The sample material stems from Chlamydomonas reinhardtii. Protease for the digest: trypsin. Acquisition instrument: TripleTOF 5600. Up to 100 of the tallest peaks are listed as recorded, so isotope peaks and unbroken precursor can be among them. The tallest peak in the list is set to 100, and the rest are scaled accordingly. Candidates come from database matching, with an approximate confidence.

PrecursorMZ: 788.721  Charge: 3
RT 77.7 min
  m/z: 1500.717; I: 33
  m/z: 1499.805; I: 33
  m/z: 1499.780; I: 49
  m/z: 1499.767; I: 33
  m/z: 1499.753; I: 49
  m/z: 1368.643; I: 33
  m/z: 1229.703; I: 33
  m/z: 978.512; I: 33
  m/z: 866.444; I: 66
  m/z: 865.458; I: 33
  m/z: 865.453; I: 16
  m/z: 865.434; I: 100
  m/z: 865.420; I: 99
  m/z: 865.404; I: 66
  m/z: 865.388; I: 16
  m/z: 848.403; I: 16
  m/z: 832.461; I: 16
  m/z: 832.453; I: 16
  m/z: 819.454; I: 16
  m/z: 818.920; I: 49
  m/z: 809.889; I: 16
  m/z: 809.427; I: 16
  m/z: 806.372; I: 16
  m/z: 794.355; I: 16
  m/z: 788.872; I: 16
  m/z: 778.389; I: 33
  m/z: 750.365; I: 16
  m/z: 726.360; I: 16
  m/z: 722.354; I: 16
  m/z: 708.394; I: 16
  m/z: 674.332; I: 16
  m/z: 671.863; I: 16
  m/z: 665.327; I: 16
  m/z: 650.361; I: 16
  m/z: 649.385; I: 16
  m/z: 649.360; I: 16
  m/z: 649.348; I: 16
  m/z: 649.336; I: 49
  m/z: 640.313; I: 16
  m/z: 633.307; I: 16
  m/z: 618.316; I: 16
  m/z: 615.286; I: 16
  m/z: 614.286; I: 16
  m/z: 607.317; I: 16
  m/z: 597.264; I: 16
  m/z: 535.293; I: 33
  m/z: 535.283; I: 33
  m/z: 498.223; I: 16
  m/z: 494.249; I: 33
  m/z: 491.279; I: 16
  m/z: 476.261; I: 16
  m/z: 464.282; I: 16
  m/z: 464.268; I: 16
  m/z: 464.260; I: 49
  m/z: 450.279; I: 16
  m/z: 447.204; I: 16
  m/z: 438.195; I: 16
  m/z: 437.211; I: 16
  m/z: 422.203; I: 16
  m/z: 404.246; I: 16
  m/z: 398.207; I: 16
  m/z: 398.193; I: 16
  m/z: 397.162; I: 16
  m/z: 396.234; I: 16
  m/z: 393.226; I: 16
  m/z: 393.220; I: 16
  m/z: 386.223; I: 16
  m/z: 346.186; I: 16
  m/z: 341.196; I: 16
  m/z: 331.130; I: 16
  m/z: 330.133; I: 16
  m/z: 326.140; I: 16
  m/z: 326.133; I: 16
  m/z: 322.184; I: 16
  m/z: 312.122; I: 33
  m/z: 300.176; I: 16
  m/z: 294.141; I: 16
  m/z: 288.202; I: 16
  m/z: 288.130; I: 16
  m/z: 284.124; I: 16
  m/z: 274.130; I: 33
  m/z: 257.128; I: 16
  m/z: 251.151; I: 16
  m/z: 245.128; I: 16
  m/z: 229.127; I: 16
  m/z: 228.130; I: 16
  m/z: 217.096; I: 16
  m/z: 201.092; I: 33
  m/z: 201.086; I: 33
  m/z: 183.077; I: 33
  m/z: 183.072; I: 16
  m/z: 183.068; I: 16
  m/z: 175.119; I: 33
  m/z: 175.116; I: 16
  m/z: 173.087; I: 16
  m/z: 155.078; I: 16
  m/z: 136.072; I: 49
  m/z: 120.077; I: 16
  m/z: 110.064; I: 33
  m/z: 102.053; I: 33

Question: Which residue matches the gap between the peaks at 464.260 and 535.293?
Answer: The gap is 71.033, which matches alanine (A), residue mass 71.037.

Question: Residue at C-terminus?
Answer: It is arginine (R).

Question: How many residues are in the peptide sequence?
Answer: Peptide length = 22 residues.

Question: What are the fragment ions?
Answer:
| m/z | ion |
|---|---|
| 175.119 | y1 |
| 183.077 | b2-H2O |
| 201.086 | b2 |
| 229.127 | y2-NH3 |
| 312.122 | b3-H2O |
| 330.133 | b3 |
| 393.226 | y3 |
| 464.260 | y4 |
| 535.293 | y5 |
| 597.264 | b6-H2O |
| 649.336 | y6 |
| 750.365 | b14++ |
| 778.389 | y7 |
| 809.889 | y15-H2O++ |
| 848.403 | y8-NH3 |
| 865.404 | b8 |
| 865.420 | y8 |
| 978.512 | y9 |
| 1368.643 | b13-H2O |
| 1499.753 | y14 |

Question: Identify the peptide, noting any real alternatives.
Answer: EAEVDAIHPGYGFLSENAAFAR
Conf.: 0.99

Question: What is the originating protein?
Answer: Uncharacterized protein (CHLRE_06g258700v5, A0A2K3DMK8), residues 12 to 33.